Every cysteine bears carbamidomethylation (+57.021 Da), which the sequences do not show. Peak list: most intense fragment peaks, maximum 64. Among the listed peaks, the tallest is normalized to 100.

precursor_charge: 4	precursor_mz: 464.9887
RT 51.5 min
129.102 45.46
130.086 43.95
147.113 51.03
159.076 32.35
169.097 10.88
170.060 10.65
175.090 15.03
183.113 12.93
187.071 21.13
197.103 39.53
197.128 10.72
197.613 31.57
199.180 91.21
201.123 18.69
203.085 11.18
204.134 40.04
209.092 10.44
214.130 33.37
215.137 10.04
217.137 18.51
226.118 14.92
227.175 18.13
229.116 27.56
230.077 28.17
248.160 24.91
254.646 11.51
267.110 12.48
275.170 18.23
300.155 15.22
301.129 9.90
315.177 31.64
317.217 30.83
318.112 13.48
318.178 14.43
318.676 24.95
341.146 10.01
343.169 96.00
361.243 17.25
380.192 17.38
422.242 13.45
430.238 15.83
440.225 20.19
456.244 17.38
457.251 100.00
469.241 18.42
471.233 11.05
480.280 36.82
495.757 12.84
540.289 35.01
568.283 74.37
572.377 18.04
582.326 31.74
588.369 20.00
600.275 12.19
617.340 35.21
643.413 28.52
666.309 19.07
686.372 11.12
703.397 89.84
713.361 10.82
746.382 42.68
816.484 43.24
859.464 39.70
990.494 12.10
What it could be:
#1 GREPQLDAMLEHYGIK, near certain
Modified residues: none
Calculated monoisotopic mass: 1855.9251 Da
Precursor mass error: +0.3 ppm
Bonds covered: 11 of 15
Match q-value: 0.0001
Source protein: Oligopeptidase A (prlC, P27298)
Location: 664-679
Marked peaks:
129.102 45.46 y1-18
130.086 43.95 y1-17
147.113 51.03 y1
159.076 32.35 ?
169.097 10.88 ?
170.060 10.65 ?
175.090 15.03 ?
183.113 12.93 ?
187.071 21.13 ?
197.103 39.53 b2-17
197.128 10.72 ?
197.613 31.57 ?
199.180 91.21 ?
201.123 18.69 ?
203.085 11.18 ?
204.134 40.04 ?
209.092 10.44 ?
214.130 33.37 b2
215.137 10.04 ?
217.137 18.51 ?
226.118 14.92 ?
227.175 18.13 ?
229.116 27.56 ?
230.077 28.17 ?
248.160 24.91 ?
254.646 11.51 ?
267.110 12.48 ?
275.170 18.23 ?
300.155 15.22 LDA internal
301.129 9.90 ?
315.177 31.64 a3
317.217 30.83 y3
318.112 13.48 DAM internal
318.178 14.43 ?
318.676 24.95 ?
341.146 10.01 ?
343.169 96.00 b3
361.243 17.25 ?
380.192 17.38 LEH internal
422.242 13.45 ?
430.238 15.83 y7^2
440.225 20.19 b4
456.244 17.38 ?
457.251 100.00 ?
469.241 18.42 ?
471.233 11.05 HYGI internal
480.280 36.82 y4
495.757 12.84 y8^2
540.289 35.01 a5
568.283 74.37 b5
572.377 18.04 ?
582.326 31.74 ?
588.369 20.00 ?
600.275 12.19 ?
617.340 35.21 y5
643.413 28.52 ?
666.309 19.07 ?
686.372 11.12 ?
703.397 89.84 ?
713.361 10.82 ?
746.382 42.68 y6
816.484 43.24 ?
859.464 39.70 y7
990.494 12.10 ?
Probably co-isolated: KPQDLFDEFAGK (3+, m/z 465.57): y2 204.134, y3 275.170, y4 422.242, b4 469.241, b5 582.326, y6 666.309

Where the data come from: The biological source of the sample is Escherichia coli. Protease for the digest: trypsin. Instrument = Q Exactive; fragmentation = HCD.